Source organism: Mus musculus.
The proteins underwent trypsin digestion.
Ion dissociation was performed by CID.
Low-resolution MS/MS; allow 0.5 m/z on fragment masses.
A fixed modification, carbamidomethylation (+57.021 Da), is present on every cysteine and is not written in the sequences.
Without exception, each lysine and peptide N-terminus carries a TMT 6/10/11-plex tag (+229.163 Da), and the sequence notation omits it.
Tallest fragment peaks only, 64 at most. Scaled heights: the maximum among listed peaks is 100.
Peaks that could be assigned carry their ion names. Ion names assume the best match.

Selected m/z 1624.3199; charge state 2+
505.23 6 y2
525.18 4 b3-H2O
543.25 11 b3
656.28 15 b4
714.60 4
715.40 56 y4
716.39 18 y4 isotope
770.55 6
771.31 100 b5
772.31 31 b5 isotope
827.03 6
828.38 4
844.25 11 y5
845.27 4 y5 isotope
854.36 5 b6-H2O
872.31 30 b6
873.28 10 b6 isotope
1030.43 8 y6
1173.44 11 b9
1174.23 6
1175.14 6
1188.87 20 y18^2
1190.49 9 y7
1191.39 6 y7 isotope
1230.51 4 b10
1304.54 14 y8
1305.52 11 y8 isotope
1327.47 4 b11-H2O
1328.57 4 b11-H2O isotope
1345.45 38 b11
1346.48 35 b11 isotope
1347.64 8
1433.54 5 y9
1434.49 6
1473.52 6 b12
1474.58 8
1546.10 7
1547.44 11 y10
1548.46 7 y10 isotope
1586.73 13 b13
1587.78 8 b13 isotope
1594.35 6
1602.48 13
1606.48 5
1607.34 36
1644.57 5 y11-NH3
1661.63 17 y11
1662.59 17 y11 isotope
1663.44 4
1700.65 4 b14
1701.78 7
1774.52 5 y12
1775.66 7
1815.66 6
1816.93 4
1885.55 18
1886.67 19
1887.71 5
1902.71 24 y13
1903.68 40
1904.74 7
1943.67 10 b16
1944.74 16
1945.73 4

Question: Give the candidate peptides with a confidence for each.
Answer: LTVIDTPGFGDQINNENCWEPIEK
Estimated probability: 0.99

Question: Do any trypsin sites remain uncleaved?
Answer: None present.

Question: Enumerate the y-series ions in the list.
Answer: y2, y4, y5, y6, y7, y8, y9, y10, y11, y12, y13 and y18.

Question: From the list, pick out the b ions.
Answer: b3, b4, b5, b6, b9, b10, b11, b12, b13, b14 and b16.

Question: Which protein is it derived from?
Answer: Neuronal-specific septin-3 (Septin3, Q9Z1S5), residues 121 to 144.